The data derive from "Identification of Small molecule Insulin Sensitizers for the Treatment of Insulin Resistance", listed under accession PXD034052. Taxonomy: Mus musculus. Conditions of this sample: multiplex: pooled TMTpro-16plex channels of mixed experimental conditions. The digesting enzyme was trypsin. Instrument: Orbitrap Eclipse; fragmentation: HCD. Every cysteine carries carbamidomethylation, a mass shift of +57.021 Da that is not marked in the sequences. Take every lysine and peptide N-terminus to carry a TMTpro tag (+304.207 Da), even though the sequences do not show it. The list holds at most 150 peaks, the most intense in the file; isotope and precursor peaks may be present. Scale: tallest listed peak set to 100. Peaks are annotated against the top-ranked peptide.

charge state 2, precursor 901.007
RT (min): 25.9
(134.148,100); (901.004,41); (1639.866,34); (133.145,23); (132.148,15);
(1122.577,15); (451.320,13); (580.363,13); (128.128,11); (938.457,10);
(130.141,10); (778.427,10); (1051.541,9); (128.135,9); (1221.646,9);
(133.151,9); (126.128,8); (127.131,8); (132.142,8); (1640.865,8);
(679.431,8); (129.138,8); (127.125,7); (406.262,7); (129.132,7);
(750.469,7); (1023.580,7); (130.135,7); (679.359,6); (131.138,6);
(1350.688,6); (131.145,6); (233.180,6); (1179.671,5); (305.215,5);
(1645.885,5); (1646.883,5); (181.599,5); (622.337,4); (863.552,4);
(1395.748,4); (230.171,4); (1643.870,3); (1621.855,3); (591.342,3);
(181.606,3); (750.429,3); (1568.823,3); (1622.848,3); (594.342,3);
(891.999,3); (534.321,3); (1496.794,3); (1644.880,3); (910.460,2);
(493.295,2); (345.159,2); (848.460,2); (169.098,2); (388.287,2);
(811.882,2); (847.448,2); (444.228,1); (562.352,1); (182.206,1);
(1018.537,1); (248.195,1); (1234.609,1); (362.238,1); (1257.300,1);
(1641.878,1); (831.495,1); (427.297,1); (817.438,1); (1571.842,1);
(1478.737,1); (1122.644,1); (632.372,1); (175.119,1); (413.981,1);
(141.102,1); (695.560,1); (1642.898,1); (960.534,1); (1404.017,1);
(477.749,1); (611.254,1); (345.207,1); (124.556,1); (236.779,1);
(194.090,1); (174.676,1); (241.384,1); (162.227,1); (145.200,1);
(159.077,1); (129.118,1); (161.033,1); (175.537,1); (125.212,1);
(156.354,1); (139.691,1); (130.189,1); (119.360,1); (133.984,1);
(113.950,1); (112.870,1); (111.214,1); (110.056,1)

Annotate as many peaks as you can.
tag reporter 134.148 | precursor++ 901.004 | tag reporter 133.145 | tag reporter 132.148 | b8 1122.577 | y1 451.320 | y2 580.363 | tag reporter 128.128 | b6 938.457 | tag reporter 130.141 | b5 778.427 | b7 1051.541 | tag reporter 128.135 | b9 1221.646 | tag reporter 133.151 | tag reporter 126.128 | tag reporter 127.131 | tag reporter 132.142 | y3 679.431 | tag reporter 129.138 | tag reporter 127.125 | b1 406.262 | tag reporter 129.132 | y4 750.469 | y6 1023.580 | tag reporter 130.135 | b4 679.359 | tag reporter 131.138 | b10 1350.688 | tag reporter 131.145 | y8 1179.671 | tag ion 305.215 | b3 622.337 | y5 863.552 | y10 1395.748 | a5 750.429 | a3 594.342 | precursor-H2O++ 891.999 | a6 910.460 | b2 493.295 | int CLA 345.159 | int VCLA 444.228 | y2-H2O 562.352 | y7 1122.644

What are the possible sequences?
TSEGVCLAVEK, 0.99

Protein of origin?
Proteasome subunit alpha type-5 (Psma5, Q9Z2U1), residues 42 to 52.